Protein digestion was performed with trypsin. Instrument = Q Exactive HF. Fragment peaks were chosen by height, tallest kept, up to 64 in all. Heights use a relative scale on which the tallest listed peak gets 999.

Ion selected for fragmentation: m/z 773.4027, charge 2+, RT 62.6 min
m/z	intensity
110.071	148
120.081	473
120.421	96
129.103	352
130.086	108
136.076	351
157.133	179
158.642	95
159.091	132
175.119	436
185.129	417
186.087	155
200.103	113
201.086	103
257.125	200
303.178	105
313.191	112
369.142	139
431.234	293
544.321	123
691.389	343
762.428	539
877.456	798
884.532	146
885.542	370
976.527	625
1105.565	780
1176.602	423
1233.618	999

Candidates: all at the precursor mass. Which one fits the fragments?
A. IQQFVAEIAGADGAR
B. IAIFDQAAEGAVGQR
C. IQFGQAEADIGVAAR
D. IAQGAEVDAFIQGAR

IAQGAEVDAFIQGAR, option D.

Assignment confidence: 0.99
Annotation: 120.081 = imm F, 157.133 = a2, 175.119 = y1, 185.129 = b2, 186.087 = internal QG, 200.103 = internal AQ, 201.086 = internal AE, 257.125 = internal AQG, 303.178 = y3, 313.191 = b3, 431.234 = y4, 544.321 = y5, 691.389 = y6, 762.428 = y7, 877.456 = y8, 976.527 = y9, 1105.565 = y10, 1176.602 = y11, 1233.618 = y12